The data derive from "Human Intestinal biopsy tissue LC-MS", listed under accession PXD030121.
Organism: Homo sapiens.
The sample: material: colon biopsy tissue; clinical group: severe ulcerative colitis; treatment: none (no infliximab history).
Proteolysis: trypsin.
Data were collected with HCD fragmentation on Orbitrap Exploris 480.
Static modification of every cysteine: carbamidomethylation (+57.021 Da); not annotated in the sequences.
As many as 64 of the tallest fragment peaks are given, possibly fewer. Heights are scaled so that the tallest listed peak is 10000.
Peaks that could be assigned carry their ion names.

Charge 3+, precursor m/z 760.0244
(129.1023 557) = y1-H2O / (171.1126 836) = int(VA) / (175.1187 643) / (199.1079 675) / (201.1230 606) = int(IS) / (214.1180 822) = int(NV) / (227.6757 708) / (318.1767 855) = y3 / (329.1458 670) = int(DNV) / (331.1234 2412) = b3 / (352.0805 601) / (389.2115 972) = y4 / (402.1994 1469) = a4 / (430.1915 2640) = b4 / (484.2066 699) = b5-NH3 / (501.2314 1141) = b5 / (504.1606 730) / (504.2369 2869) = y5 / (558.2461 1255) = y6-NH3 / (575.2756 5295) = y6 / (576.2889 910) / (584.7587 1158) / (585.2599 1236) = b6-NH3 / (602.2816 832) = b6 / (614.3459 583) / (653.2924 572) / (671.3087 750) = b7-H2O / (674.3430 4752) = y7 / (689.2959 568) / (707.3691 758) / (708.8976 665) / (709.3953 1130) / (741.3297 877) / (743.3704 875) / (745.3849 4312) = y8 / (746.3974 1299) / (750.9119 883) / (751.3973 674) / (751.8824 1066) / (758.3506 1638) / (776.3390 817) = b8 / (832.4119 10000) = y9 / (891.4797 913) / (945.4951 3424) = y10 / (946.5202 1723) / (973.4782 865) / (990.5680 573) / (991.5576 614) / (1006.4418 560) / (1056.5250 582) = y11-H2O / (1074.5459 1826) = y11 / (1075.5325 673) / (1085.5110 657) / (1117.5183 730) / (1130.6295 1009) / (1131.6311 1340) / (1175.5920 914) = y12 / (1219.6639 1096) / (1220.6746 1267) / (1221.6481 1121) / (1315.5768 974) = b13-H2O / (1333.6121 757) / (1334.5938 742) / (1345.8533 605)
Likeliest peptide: TDNVATSSPETTEISAVADANGK
Confidence: 99%
Alternative assignments: -
Mods: none
Chemical formula: C92H152N26O41
Error: -4.1 ppm
Explained intensity: 62%
Backbone bonds with an ion: 15 of 22
Source protein: Breast carcinoma-amplified sequence 1 (BCAS1, O75363)
Position in protein: 56-78
Measured neutral mass: 2277.051 Da
Order not shown by the fragments: T1-N3, P9-T11, N21-K23